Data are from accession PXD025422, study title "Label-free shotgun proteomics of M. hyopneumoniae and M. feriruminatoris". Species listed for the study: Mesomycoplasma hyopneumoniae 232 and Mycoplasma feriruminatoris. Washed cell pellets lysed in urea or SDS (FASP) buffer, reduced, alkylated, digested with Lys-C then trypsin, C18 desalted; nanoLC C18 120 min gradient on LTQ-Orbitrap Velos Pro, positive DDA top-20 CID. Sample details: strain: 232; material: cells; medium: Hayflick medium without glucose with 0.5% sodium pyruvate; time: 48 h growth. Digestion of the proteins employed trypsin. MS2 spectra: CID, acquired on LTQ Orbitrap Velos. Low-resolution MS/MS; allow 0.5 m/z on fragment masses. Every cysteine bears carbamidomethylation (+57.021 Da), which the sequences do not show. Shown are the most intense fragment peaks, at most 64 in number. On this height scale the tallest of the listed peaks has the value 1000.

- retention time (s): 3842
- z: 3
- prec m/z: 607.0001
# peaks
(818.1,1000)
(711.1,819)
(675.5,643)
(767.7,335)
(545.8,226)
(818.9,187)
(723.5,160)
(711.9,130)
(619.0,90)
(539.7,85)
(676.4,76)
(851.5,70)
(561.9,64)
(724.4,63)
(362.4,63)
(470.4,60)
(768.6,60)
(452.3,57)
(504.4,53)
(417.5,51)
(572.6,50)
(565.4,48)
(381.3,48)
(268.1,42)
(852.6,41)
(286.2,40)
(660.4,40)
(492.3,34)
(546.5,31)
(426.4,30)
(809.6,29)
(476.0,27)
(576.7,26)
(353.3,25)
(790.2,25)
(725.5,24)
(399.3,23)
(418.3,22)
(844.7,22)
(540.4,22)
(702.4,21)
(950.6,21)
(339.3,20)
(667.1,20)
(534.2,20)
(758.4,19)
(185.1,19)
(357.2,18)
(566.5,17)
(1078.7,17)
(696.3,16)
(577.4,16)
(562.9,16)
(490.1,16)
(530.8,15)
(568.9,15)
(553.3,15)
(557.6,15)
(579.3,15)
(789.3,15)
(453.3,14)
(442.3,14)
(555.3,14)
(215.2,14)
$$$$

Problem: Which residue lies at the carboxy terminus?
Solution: That is arginine (R).

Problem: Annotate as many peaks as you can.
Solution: b3 = 286.2, y6^2+ = 362.4, b4-18 = 381.3, b4 = 399.3, b5-18 = 452.3, b5-18 M+1 = 453.3, b5 = 470.4, y9^2+ = 504.4, y15^3+ = 545.8, y10^2+ = 561.9, b6-18 = 565.4, b6-18 M+1 = 566.5, y11^2+ = 619.0, y12^2+ = 675.5, y13^2+ = 711.1, y6 = 723.5, y6 M+1 = 724.4, y14^2+ = 767.7, y15^2+ = 818.1

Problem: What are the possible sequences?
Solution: AITLAINDGVQPSNLHR
ID confidence: very strong